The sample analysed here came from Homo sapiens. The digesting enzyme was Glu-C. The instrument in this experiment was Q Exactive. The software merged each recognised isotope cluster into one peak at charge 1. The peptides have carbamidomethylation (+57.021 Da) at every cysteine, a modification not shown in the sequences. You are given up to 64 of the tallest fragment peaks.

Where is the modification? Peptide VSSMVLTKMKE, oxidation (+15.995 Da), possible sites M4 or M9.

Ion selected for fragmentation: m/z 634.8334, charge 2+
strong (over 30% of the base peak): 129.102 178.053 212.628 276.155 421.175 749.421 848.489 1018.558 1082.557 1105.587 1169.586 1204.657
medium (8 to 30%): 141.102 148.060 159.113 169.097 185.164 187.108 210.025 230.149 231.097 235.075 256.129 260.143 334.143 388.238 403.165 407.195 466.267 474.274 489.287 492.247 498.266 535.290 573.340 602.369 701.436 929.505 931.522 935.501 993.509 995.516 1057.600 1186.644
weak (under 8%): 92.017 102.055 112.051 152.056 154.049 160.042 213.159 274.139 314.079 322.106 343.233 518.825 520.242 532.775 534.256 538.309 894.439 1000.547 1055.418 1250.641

The modification is on M4: VSSM[+15.9949]VLTKMKE. Looking at b4 at 421.175, y6 at 749.421 and y7 at 848.489, the match is with M4, not with M9.

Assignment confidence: confident, 99%
Peak labels: immonium E 102.055, y1 148.060, a2 159.113, b2-18 169.097, internal VL-28 185.164, b2 187.108, internal VL 213.159, internal TK 230.149, internal SM[+15.9949] 235.075, b3-18 256.129, internal KM 260.143, b3 274.139, y2 276.155, internal SSM[+15.9949] 322.106, internal SM[+15.9949]V 334.143, internal LTK 343.233, internal KMK 388.238, b4-18 403.165, y3 407.195, b4 421.175, y8-64^2 466.267, internal LTKM 474.274, internal TKMK 489.287, a5 492.247, y8^2 498.266, b5 520.242, y9-18^2 532.775, y4 535.290, y6 749.421, y7 848.489, b9-64 929.505, y8-64 931.522, b9 993.509, y8 995.516, y9-64 1018.558, b10-64 1057.600, y9 1082.557, y10-64 1105.587, y10 1169.586